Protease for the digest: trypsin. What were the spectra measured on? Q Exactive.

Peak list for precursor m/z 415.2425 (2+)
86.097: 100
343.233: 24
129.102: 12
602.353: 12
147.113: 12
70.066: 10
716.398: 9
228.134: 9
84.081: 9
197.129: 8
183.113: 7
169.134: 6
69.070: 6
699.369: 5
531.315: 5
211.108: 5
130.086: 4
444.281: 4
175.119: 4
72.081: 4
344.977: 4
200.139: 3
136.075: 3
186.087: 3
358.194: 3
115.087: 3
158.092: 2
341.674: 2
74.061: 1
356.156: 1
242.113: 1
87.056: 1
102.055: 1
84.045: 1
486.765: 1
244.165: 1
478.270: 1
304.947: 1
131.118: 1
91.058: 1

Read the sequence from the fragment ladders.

The precursor's neutral mass is 828.470 Da, given m/z 415.2425 and charge 2+.

y series, C-terminal end first, starting from the mass of water plus a proton (19.018):
y1 147.113: +128.095 = K
y3 343.233: +196.120 = possibly P + V
y4 444.281: +101.048 = T
y5 531.315: +87.034 = S
y6 602.353: +71.038 = A
y7 716.398: +114.045 = N
Intact peptide (MH+) less the final y ion: 113.08 = L/I

Result: LNAST<196.120>K, incomplete where a mass is shown. L = Leu or Ile.

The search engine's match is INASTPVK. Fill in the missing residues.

PV weighs 196.121, for the gap of 196.120.
Its calculated mass is 828.471 Da, and the precursor gives 828.470.

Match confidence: near certain
Peak assignments: 70.066 = P immonium | 72.081 = V immonium | 74.061 = T immonium | 84.081 = K-NH3 immonium | 86.097 = L/I immonium | 87.056 = N immonium | 129.102 = y1-H2O+ | 130.086 = y1-NH3+ | 147.113 = y1+ | 158.092 = internal NA-CO | 169.134 = internal PV-CO | 186.087 = internal NA | 197.129 = internal PV | 200.139 = a2+ | 211.108 = b2-NH3+ | 228.134 = b2+ | 343.233 = y3+ | 444.281 = y4+ | 531.315 = y5+ | 602.353 = y6+ | 699.369 = y7-NH3+ | 716.398 = y7+